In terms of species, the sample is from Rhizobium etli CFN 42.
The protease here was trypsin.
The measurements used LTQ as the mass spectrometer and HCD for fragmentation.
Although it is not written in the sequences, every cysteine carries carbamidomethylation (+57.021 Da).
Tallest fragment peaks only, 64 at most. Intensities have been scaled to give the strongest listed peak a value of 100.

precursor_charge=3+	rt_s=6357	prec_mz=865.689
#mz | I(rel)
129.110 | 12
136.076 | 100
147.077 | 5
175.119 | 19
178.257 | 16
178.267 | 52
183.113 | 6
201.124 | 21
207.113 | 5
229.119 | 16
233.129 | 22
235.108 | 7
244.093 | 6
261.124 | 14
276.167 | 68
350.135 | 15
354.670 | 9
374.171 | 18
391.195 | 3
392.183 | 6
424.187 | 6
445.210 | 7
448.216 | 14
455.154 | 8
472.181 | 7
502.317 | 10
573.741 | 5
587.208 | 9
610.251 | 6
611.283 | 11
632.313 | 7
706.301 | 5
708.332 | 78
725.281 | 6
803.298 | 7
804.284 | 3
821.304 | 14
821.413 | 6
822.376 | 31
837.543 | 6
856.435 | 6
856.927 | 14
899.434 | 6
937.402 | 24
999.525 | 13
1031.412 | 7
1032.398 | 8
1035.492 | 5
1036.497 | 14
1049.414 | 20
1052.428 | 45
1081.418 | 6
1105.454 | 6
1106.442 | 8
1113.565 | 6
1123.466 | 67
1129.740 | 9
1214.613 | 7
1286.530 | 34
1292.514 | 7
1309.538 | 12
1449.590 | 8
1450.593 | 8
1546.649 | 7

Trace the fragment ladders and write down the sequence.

Given a precursor m/z of 865.689 and a charge of 3+, the neutral mass equals 2594.045 Da.

From a start of water plus a proton (19.018), the y ions read from the C-terminal end:
y1 175.119: +156.101 = R
y2 276.167: +101.048 = T
y3 391.195: +115.028 = D
y4 448.216: +57.021 = G
y5 611.283: +163.067 = Y
y6 708.332: +97.049 = P
y7 822.376: +114.044 = N
y8 937.402: +115.026 = D
y9 1052.428: +115.026 = D
y10 1123.466: +71.038 = A
y11 1286.530: +163.064 = Y
y12 1449.590: +163.060 = Y
y13 1546.649: +97.059 = P
From the last y ion up to MH+: 1048.40 = a gap (residues unknown)

Reading from the N-terminal end, the b series starts at a proton (1.007):
b2 229.119: +228.112 = perhaps D + L/I, or E + V, or M + P (order unknown)
b3 392.183: +163.064 = Y
b ion 706.301: +314.118 = perhaps Q + W (order unknown)
b ion 1049.414: +343.113 = a gap (residues unknown)
b ion 1309.538: +260.124 = perhaps L/I + M(+15.99), or P + Y (order unknown)

From these steps alone: <gap 228.112>Y<gap 314.118><gap 343.113>PYYADDNPYGDTR.

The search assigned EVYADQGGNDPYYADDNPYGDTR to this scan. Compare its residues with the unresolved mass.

228.112 = EV (calculated 228.111)
314.118 = ADQ (calculated 314.123)
343.113 = GGND (calculated 343.113)
The peptide's calculated mass is 2594.047 Da.

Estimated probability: 0.99
Peak labels: 175.119 = y1 | 276.167 = y2 | 391.195 = y3 | 448.216 = y4 | 611.283 = y5 | 708.332 = y6 | 354.670 = y6(2+) | 822.376 = y7 | 937.402 = y8 | 1052.428 = y9 | 1123.466 = y10 | 1286.530 = y11 | 1449.590 = y12 | 1546.649 = y13 | 229.119 = b2 | 392.183 = b3 | 706.301 = b6 | 1049.414 = b10 | 1309.538 = b12 | 1105.454 = y10-18 | 1106.442 = y10-17 | 374.171 = b3-18 | 445.210 = b4-18 | 1031.412 = b10-18 | 1032.398 = b10-17 | 1292.514 = b12-17 | 201.124 = a2 | 207.113 = internal YA-28 | 233.129 = internal PY-28 | 235.108 = internal YA | 244.093 = internal DQ | 261.124 = internal PY | 350.135 = internal YAD | 424.187 = internal PYY | 610.251 = internal PYYAD | 725.281 = internal PYYADD | 136.076 = immonium Y | 1450.593 = y12 M+1